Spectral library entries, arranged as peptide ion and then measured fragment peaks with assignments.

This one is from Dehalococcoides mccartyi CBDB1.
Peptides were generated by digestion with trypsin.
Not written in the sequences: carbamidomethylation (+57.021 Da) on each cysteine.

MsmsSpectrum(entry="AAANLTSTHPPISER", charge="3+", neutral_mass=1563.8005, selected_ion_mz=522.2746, ms2={129.102: 2, 141.066: 4, 141.102: 4, 143.082: (28, "b2"), 169.061: 4, 169.097: 8, 175.119: (7, "y1"), 185.165: 3, 186.088: (13, "int AN"), 200.140: (5, "int NL-CO"), 210.025: 4, 212.103: 2, 214.119: (10, "b3"), 228.135: (3, "int NL"), 239.114: (3, "int TH"), 254.150: 2, 257.125: (4, "int AAN"), 276.155: 2, 281.052: 2, 282.053: 3, 283.048: 4, 283.140: 5, 299.062: 3, 299.171: (4, "int ANL"), 300.062: 4, 301.059: 5, 311.136: (5, "b4-NH3"), 326.147: (4, "int STH"), 328.162: (10, "b4"), 342.214: 2, 349.695: (18, "y6 2+"), 353.182: 3, 355.198: 4, 360.123: 3, 370.210: (4, "int AANL"), 383.194: 2, 391.195: (3, "y3"), 392.210: 5, 396.225: 11, 399.201: 5, 400.219: (2, "int ANLT"), 409.183: 2, 413.251: (4, "a5"), 417.035: 2, 418.035: 6, 418.225: (10, "y7 2+"), 424.220: (6, "b5-NH3"), 427.194: (9, "int TSTH"), 441.245: (7, "b5"), 445.567: 3, 463.237: 3, 468.749: (5, "y8 2+"), 468.914: 3, 469.247: (5, "y8 2+ isotope"), 480.765: 4, 481.259: 4, 492.927: 3, 502.258: 2, 503.760: 2, 512.265: (33, "y9 2+"), 516.604: (6, "parent-NH3 3+"), 525.268: (3, "b6-NH3"), 540.279: 4, 552.304: 3, 553.307: 3, 553.785: (4, "y10-H2O 2+"), 562.789: (98, "y10 2+"), 601.331: (12, "y5"), 610.327: (7, "y11-H2O 2+"), 619.331: (46, "y11 2+"), 624.825: 2, 654.321: 4, 659.332: 2, 666.390: 2, 667.345: (4, "y12-H2O 2+"), 667.842: (12, "y12-NH3 2+"), 676.353: (60, "y12 2+"), 681.834: 4, 694.358: 4, 694.848: 2, 697.365: 3, 698.384: (100, "y6"), 702.867: (8, "y13-H2O 2+"), 703.360: (22, "y13-NH3 2+"), 707.348: 4, 711.871: (93, "y13 2+"), 717.357: 5, 717.858: 6, 725.359: 8, 738.879: (6, "y14-NH3 2+"), 747.392: (11, "y14 2+"), 752.873: 3, 753.380: 4, 783.414: 3, 813.424: 2, 835.443: (12, "y7"), 844.442: 3, 936.491: (5, "y8"), 1023.521: (7, "y9"), 1124.572: (5, "y10")})
How sure: 99%

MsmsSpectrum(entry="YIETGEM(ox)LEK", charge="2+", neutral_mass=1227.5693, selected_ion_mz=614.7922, ms2={130.087: (1, "y1-NH3"), 136.070: 2, 136.076: (30, "immonium Y"), 147.113: (2, "y1"), 172.811: 1, 175.118: 1, 178.053: 2, 185.165: 3, 199.316: 1, 210.025: 7, 210.657: 2, 215.139: (2, "int IE-CO"), 230.413: 1, 243.133: (2, "int IE"), 249.160: (100, "a2"), 258.146: (1, "y2-H2O"), 276.155: (2, "y2"), 277.155: (22, "b2"), 322.525: 1, 357.068: 2, 369.812: 1, 378.204: (1, "a3"), 389.240: (3, "y3"), 406.198: (5, "b3"), 420.566: 1, 427.211: 2, 431.467: 1, 440.747: 1, 458.706: 2, 485.400: 1, 486.369: 1, 507.927: 1, 515.251: 1, 515.378: 1, 515.427: 1, 524.256: (2, "y9-H2O 2+"), 524.521: 1, 536.277: (3, "y4"), 557.020: 1, 657.145: 2, 658.339: (2, "y6-CH4SO"), 659.275: 2, 664.819: 1, 665.316: (2, "y5"), 677.279: 2, 722.340: (14, "y6"), 759.389: (7, "y7-CH4SO"), 769.396: 1, 776.832: 1, 788.308: 2, 805.371: (2, "y7-H2O"), 806.324: 2, 823.389: (28, "y7"), 834.226: 1, 870.420: 5, 888.433: (20, "y8-CH4SO"), 901.133: 2, 916.407: 1, 934.419: (19, "y8-H2O"), 952.430: (79, "y8"), 1001.511: (2, "y9-CH4SO"), 1047.500: (1, "y9-H2O"), 1054.106: 1, 1065.516: (6, "y9"), 1089.160: 1, 1119.872: 2})
How sure: 99%

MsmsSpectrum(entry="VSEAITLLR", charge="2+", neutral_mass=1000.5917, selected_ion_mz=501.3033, ms2={120.048: 1, 120.204: 1, 125.107: 1, 125.512: 1, 125.517: 1, 127.571: 3, 129.102: 4, 138.091: 2, 141.102: 3, 147.974: 1, 157.133: 3, 159.113: (33, "a2"), 169.097: (12, "b2-H2O"), 170.550: 1, 172.393: 2, 172.453: 1, 175.119: (11, "y1"), 183.076: (3, "int EA-H2O"), 185.165: 2, 187.108: (27, "b2"), 187.713: 2, 189.087: (8, "int SE-CO"), 197.079: 2, 199.071: (5, "int SE-H2O"), 201.087: (6, "int EA"), 201.123: 5, 210.025: 3, 217.082: (14, "int SE"), 225.124: 4, 235.432: 3, 239.090: 6, 239.126: 3, 253.105: 3, 253.140: 3, 255.119: 3, 255.569: 2, 259.001: 3, 263.698: 1, 268.508: 2, 269.135: 4, 270.145: 3, 270.413: 2, 271.115: 6, 271.151: 5, 271.176: (2, "y2-NH3"), 285.131: 4, 287.079: 6, 288.119: (15, "int SEA"), 288.203: (9, "y2"), 288.741: 2, 295.528: 3, 298.140: (20, "b3-H2O"), 307.116: 5, 308.212: (3, "y5 2+"), 314.167: 3, 316.150: (9, "b3"), 329.186: 3, 364.711: 3, 369.177: (4, "b4-H2O"), 373.209: 5, 376.389: 3, 377.219: 3, 379.199: 4, 387.188: (16, "b4"), 390.243: 2, 397.207: 4, 401.203: (8, "int SEAI"), 401.287: (13, "y3"), 442.764: (5, "y8-H2O 2+"), 454.236: 3, 458.299: 4, 469.787: 8, 479.245: 3, 479.887: 3, 509.975: 3, 615.419: (66, "y5"), 636.323: 4, 676.324: 6, 686.457: (92, "y6"), 701.213: 3, 762.585: 3, 797.489: (6, "y7-H2O"), 815.499: (100, "y7"), 831.450: 2, 884.523: (16, "y8-H2O"), 897.510: 3, 902.532: (98, "y8"), 912.517: 6})
How sure: 99%

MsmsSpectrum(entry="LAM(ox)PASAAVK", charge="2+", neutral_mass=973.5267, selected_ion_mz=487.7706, ms2={129.102: (1, "y1-H2O"), 130.087: (2, "y1-NH3"), 138.055: 5, 147.113: (4, "y1"), 157.134: (10, "a2"), 173.456: 1, 185.129: (12, "b2"), 202.054: 1, 219.080: (6, "int AM(ox)"), 246.182: (2, "y2"), 268.165: (3, "b3-CH4SO"), 316.133: (1, "int AM(ox)P"), 317.218: (2, "y3"), 322.192: (3, "y7 2+"), 332.161: (6, "b3"), 341.182: 2, 363.711: (13, "y8-CH4SO 2+"), 370.209: 1, 378.193: 1, 380.195: 1, 386.705: (3, "y8-H2O 2+"), 387.199: (2, "y8-NH3 2+"), 388.255: (2, "y4"), 395.710: (25, "y8 2+"), 398.204: (7, "int PASAA"), 399.233: (1, "y9-CH4SO 2+"), 431.228: (1, "y9 2+"), 455.772: (10, "parent-CH4SO 2+"), 469.276: 2, 475.288: (5, "y5"), 479.262: (1, "parent-NH3 2+"), 497.273: (6, "int PASAAV"), 545.238: 1, 546.326: (4, "y6"), 612.383: 2, 613.385: 3, 625.367: (1, "y7-H2O"), 643.379: (100, "y7"), 665.362: (1, "b8-CH4SO"), 726.416: (5, "y8-CH4SO"), 764.432: (2, "b9-CH4SO"), 790.414: (15, "y8"), 797.453: (2, "y9-CH4SO"), 861.451: (5, "y9")})
How sure: 99%

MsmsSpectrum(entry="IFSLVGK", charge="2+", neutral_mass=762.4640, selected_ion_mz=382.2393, ms2={120.081: (2, "immonium F"), 129.102: (9, "y1-H2O"), 130.086: (4, "y1-NH3"), 147.113: (8, "y1"), 173.129: (15, "int SL-CO"), 178.053: 1, 179.082: 1, 185.165: 3, 186.124: (12, "y2-H2O"), 187.108: (2, "y2-NH3"), 194.154: 1, 201.124: (17, "int SL"), 204.134: (67, "y2"), 206.154: 2, 207.113: (3, "int FS-CO"), 217.097: (2, "int FS-H2O"), 233.165: (75, "a2"), 235.108: (5, "int FS"), 237.006: 2, 255.171: 2, 261.160: (11, "b2"), 282.181: (2, "int SLV-H2O"), 285.160: 1, 285.192: (2, "y3-H2O"), 298.176: 1, 300.192: (5, "int SLV"), 303.203: (55, "y3"), 327.078: 4, 329.219: 1, 330.181: (34, "b3-H2O"), 339.203: 2, 341.090: 1, 348.192: (11, "b3"), 357.213: (4, "int SLVG"), 364.260: 3, 373.235: (1, "parent-H2O 2+"), 387.203: 2, 416.287: (15, "y4"), 419.265: 8, 429.249: 2, 447.261: (5, "int FSLV"), 476.289: 2, 485.310: (2, "y5-H2O"), 486.272: 1, 503.320: (100, "y5"), 513.304: 2, 590.312: 1, 632.377: (15, "y6-H2O"), 650.388: (84, "y6")})
How sure: 99%

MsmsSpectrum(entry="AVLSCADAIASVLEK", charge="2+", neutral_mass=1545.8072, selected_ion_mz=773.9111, ms2={120.918: 5, 133.290: 5, 137.981: 8, 141.864: 9, 143.118: (36, "a2"), 147.113: (18, "y1"), 161.410: 5, 171.113: (39, "b2"), 172.730: 9, 185.509: 5, 187.144: 37, 187.643: 9, 197.108: 9, 210.025: 20, 215.140: 26, 216.097: 16, 229.055: 5, 234.133: 10, 252.039: 9, 258.876: 9, 266.086: 9, 270.574: 10, 284.198: (17, "b3"), 296.210: 10, 316.190: 8, 320.810: 9, 329.411: 10, 341.218: 13, 366.420: 9, 371.230: (11, "b4"), 374.322: 11, 389.239: (14, "y3"), 396.814: 10, 402.359: 9, 412.218: 16, 434.134: (9, "int SCAD"), 440.881: 12, 443.159: 11, 493.698: 8, 546.501: 9, 559.804: 62, 564.157: 10, 570.517: 11, 575.341: (23, "y5"), 587.594: 10, 603.578: 9, 605.772: 10, 623.309: (10, "y12-H2O 2+"), 646.378: (31, "y6"), 659.405: 10, 688.865: (13, "y13 2+"), 697.346: 9, 728.885: 10, 738.817: 10, 739.434: 12, 747.476: 11, 749.446: 10, 759.462: (21, "y7"), 765.418: 11, 765.501: 11, 765.917: 16, 766.003: 13, 830.498: (16, "y8"), 831.678: 9, 847.410: 10, 871.498: 9, 879.245: 9, 911.514: 11, 934.177: 11, 945.529: (37, "y9"), 961.485: 14, 984.567: 10, 1005.401: 10, 1008.683: 10, 1016.563: (43, "y10"), 1090.528: 14, 1110.600: 10, 1118.604: 100, 1136.905: 9, 1176.589: (25, "y11"), 1177.597: (28, "y11 isotope"), 1215.633: 10, 1232.648: 29, 1260.818: 9, 1263.629: (59, "y12"), 1323.869: 9, 1333.692: 22, 1376.705: (12, "y13"), 1377.732: 11, 1431.095: 11, 1443.996: 9, 1466.823: 10, 1488.535: 10, 1538.253: 9, 1540.632: 9, 1548.381: 9})
How sure: 99%